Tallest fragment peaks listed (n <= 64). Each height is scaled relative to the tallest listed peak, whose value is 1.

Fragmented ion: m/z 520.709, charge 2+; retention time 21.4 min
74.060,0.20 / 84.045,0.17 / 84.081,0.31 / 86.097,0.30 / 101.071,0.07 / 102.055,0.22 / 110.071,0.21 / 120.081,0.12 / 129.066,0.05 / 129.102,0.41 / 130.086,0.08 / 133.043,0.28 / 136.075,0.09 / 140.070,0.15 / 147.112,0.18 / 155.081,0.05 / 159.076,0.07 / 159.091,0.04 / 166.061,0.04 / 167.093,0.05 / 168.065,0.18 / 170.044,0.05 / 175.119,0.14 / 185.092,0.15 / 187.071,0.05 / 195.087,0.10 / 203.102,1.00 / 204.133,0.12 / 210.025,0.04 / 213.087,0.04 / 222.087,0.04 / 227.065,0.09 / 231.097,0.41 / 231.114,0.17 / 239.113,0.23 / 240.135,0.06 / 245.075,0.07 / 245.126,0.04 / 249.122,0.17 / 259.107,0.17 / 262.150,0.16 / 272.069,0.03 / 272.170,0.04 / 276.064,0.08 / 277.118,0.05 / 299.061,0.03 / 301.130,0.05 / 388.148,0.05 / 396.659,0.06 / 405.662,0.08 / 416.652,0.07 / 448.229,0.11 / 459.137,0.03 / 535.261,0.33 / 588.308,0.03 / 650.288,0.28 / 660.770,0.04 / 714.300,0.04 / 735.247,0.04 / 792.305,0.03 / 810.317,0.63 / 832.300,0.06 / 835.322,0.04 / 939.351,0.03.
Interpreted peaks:
y1: 175.119
y2: 262.150
y3: 448.229
y4: 535.261
y5: 650.288
y6: 810.317
y6^2: 405.662
y7: 939.351
b2: 231.097
y2-NH3: 245.126
y6-H2O: 792.305
y6-H2O^2: 396.659
b2-H2O: 213.087
a1: 74.060
a2: 203.102
int C(+57.02)D: 276.064
immonium E-H2O: 84.045
immonium E: 102.055
immonium C(cam): 133.043
immonium W: 159.091
What it could be: {"TEC(+57.02)DSWSR": 0.99}
Elemental formula: C41H61N13O17S; Theoretical neutral mass: 1039.4029 Da; Bond coverage: 7 of 7; Source protein: MAX gene-associated protein (MGA, Q8IWI9); Location: 2239-2246; Measured neutral mass: 1039.403 Da

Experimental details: Material from Homo sapiens was analysed. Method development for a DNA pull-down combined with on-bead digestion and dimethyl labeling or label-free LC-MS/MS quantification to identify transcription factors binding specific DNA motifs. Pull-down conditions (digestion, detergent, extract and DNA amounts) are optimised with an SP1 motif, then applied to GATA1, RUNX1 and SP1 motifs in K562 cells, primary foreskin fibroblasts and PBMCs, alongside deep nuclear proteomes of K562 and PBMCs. Sample details: strain: K562; treatment: none (nuclear proteome); extract: nuclear extract, FASP digest; method: label-free, SAX fractionation; fraction: SAX pH 8. Proteins were subjected to digestion with trypsin. The fragments were produced by HCD.